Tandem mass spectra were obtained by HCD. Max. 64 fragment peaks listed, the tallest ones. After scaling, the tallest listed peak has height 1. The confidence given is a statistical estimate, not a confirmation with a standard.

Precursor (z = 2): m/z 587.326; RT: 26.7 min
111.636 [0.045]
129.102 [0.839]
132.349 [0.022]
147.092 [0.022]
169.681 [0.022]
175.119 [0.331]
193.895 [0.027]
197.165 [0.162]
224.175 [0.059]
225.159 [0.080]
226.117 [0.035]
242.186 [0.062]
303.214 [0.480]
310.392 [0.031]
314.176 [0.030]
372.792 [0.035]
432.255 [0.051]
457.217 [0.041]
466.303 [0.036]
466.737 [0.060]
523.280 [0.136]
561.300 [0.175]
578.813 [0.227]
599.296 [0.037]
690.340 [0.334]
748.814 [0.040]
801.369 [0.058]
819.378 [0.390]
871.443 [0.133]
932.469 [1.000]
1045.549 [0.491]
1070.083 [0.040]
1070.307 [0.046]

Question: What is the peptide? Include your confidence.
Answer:
1) KLLEEEEKR - 99%

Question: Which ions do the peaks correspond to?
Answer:
y1 175.119
b2-H2O 224.175
b2-NH3 225.159
b2 242.186
y2 303.214
y3 432.255
b4-H2O 466.303
y7++ 466.737
y8++ 523.280
y4 561.300
prec-NH3++ 578.813
y5 690.340
y6-H2O 801.369
y6 819.378
b7 871.443
y7 932.469
y8 1045.549

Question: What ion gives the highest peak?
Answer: m/z 932.469 is assigned as y7, that is, the last 7 residues (LEEEEKR), charge 1+.